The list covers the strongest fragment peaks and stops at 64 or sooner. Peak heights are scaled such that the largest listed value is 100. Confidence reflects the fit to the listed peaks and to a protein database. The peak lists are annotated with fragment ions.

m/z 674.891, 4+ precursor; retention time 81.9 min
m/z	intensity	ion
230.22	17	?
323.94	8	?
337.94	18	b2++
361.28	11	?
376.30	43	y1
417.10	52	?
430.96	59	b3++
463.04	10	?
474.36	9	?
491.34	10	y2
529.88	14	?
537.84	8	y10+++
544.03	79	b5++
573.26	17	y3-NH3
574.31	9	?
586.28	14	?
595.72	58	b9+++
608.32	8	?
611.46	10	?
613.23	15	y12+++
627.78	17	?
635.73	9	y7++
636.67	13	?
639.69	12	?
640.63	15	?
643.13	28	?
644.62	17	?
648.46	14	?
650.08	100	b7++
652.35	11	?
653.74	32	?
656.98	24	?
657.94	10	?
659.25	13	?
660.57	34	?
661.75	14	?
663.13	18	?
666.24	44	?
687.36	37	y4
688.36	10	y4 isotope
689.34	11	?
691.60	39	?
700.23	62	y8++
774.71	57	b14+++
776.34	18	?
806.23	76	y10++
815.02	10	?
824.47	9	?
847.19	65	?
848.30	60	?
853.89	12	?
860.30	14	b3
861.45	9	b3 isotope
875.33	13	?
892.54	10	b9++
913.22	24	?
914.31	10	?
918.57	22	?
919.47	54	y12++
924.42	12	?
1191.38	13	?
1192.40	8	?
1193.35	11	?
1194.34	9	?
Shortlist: {"(tmt)-K(tmt)SWPEPDQK(tmt)PEPVDK(tmt)": "99%"}
Modifications: a TMT 6/10/11-plex tag on the N-terminus, a TMT 6/10/11-plex tag on K1, a TMT 6/10/11-plex tag on K9 and a TMT 6/10/11-plex tag on K15
Formula: C112[13C]16H202N24[15N]4O34
Backbone bonds with an ion: 9 of 14
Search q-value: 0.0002
Protein's organism: Homo sapiens
Precursor neutral mass: 2695.535 Da
Stretches of unproven order: K1-S2, P4-E5, P6-D7, P10-E11, P12-V13

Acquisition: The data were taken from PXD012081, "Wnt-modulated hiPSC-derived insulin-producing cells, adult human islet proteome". The sample comes from Homo sapiens. Conditions of this sample: run type: fraction series; material: hiPSC-derived pancreatic endocrine cells and adult pancreatic islets (mixed in TMT pool); extract: basic pH reversed-phase peptide fraction. Protease for the digest: trypsin. MS2 spectra: CID, acquired on Orbitrap Fusion. Expect fragment mass errors of up to 0.5 m/z.